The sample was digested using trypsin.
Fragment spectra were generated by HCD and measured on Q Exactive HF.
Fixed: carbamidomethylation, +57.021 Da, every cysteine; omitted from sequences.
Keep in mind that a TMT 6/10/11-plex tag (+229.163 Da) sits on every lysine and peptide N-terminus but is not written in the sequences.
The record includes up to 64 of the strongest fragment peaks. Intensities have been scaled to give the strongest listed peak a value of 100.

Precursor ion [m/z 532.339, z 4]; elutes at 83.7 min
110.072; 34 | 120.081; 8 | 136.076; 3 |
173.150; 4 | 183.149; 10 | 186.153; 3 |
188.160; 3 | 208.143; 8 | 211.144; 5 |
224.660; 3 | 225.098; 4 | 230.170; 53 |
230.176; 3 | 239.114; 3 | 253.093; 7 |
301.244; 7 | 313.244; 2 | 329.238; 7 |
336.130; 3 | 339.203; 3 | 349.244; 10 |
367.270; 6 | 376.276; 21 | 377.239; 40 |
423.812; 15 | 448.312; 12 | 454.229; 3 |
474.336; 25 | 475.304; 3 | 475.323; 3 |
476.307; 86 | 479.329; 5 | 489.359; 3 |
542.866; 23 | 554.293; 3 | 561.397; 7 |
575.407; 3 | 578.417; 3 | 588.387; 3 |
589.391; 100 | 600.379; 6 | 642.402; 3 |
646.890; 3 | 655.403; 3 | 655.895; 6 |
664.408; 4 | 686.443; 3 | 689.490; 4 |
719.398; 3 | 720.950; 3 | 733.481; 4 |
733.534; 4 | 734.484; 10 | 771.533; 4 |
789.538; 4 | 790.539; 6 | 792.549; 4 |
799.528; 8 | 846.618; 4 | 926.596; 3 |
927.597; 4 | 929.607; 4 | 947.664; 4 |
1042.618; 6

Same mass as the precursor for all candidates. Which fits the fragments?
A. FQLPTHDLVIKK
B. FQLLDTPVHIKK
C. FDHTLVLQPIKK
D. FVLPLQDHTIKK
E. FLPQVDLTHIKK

D
Matched b and y fragment ions: 6 for A, 6 for B, 6 for C, 17 for D and 8 for E.

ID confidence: near certain
Ions assigned: 110.072 = immonium H, 120.081 = immonium F, 183.149 = internal LP-CO, 211.144 = internal LP, 225.098 = internal DH-CO, 230.170 = intact tag, 239.114 = internal HT, 253.093 = internal DH, 339.203 = internal PLQ, 349.244 = a1, 367.270 = y2(2+), 376.276 = y1, 377.239 = b1, 423.812 = y3(2+), 448.312 = a2, 454.229 = internal PLQD, 474.336 = y4(2+), 476.307 = b2, 542.866 = y5(2+), 561.397 = a3, 589.391 = b3, 600.379 = y6(2+), 655.403 = y7-H2O(2+), 655.895 = y7-NH3(2+), 664.408 = y7(2+), 686.443 = b4, 720.950 = y8(2+), 733.534 = y2, 771.533 = a5, 799.528 = b5, 846.618 = y3, 947.664 = y4, 1042.618 = b7